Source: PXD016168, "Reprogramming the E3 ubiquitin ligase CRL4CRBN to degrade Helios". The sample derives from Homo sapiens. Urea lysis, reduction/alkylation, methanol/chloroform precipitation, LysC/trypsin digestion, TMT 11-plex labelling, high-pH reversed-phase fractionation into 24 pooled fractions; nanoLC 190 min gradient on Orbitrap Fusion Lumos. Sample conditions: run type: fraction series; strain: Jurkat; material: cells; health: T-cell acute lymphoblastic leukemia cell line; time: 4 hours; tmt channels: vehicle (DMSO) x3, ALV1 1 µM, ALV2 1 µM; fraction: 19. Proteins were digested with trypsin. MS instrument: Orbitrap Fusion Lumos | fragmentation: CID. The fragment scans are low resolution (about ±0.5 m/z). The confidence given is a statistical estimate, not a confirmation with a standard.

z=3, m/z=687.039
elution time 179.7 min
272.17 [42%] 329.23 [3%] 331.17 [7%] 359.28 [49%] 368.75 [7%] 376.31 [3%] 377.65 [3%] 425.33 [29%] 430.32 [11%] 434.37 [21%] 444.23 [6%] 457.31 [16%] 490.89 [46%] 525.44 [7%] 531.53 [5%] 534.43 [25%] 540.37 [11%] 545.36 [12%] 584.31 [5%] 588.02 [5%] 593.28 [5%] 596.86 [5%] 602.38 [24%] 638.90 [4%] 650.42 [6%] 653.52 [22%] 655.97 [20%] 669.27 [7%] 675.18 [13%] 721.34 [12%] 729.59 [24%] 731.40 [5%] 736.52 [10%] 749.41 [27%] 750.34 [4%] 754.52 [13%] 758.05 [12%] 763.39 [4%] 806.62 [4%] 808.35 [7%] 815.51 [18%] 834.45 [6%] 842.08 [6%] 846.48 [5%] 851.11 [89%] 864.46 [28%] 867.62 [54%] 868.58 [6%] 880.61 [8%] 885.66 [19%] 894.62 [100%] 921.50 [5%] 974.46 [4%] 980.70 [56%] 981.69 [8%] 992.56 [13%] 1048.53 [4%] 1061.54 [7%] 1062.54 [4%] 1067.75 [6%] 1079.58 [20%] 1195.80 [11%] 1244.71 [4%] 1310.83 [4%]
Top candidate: (+229.16)-NLPVTIISQDFGDASPR - near certain
Molecular formula: C88[13C]4H148N23[15N]O29
Theoretical neutral mass: 2058.0949 Da
Matched intensity: 85%
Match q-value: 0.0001
Protein match: Caspase recruitment domain-containing protein 11 (CARD11, Q9BXL7)
Location: 452-468
Measured neutral mass: 2058.095 Da
Order taken from the database: N1-L2, P3-T5, P16-R17
Marked peaks: y2 (272.17), y3 (359.28), y4 (430.32), y5 (545.36), y6 (602.38), y7 (749.41), y8 (864.46), y9 (992.56), y10 (1079.58), y10++ (540.37), y11++ (596.86), b2 (457.31), b5 (754.52), b6 (867.62), b6++ (434.37), b7 (980.70), b7++ (490.89), b8 (1067.75), b8++ (534.43), b9 (1195.80), b10 (1310.83), b10++ (655.97), b11++ (729.59), b12++ (758.05), b13++ (815.51), b14++ (851.11), b15++ (894.62), y6-H2O (584.31), y7-H2O (731.40), y8-H2O (846.48), y9-H2O (974.46), y10-H2O (1061.54), b5-H2O (736.52), b8-H2O++ (525.44), b13-H2O++ (806.62), b14-H2O++ (842.08), b15-H2O++ (885.66), b4 or y12++ (653.52), y7 isotope (750.34), b6 isotope (868.58), b7 isotope (981.69)